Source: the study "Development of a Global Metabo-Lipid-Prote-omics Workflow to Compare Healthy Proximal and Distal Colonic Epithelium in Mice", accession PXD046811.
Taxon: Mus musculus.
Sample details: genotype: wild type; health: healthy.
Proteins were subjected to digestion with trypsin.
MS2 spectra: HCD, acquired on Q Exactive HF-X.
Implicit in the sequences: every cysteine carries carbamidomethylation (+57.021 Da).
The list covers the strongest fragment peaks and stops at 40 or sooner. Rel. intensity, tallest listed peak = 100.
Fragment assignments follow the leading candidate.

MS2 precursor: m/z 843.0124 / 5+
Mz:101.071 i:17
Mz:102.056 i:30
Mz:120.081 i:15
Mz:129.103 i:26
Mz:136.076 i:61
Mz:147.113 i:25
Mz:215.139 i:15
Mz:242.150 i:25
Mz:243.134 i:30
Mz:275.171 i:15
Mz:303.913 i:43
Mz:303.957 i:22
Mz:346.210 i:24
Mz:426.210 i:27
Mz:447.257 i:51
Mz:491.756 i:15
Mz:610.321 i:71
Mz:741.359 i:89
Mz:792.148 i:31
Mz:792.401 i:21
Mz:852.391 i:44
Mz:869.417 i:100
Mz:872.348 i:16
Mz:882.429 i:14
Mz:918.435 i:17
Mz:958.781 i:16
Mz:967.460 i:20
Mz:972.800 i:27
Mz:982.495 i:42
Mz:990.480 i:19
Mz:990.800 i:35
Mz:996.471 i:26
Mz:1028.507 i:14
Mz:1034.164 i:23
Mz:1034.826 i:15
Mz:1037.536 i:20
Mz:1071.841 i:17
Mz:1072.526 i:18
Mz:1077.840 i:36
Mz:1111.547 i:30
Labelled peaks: a1 (101.071), E immonium (102.056), y1-18 (129.103), Y immonium (136.076), y1 (147.113), internal-LE-28 (215.139), b2 (242.150), internal-LE (243.134), y2 (275.171), y3 (346.210), y7-18^2 (426.210), y4 (447.257), y8^2 (491.756), y5 (610.321), y6 (741.359), y7-17 (852.391), y7 (869.417), b24^3 (918.435), b25^3 (972.800), y8 (982.495), b26^3 (996.471), b27^3 (1034.164), y9 (1111.547)
Call: QLHQSCQTDDGEDDLKKGTQLLEIYALEIQMYTAQK, 0.90
Modifications: only the fixed ones
Molecular formula: C180H288N48O64S2
Theoretical neutral mass: 4210.0198 Da
Explained intensity: 69%
Cleavages seen: 13 of 35
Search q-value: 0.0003
Protein match: COP9 signalosome complex subunit 2 (Cops2, P61202)
Position in protein: 174-209
Precursor neutral mass: 4210.026 Da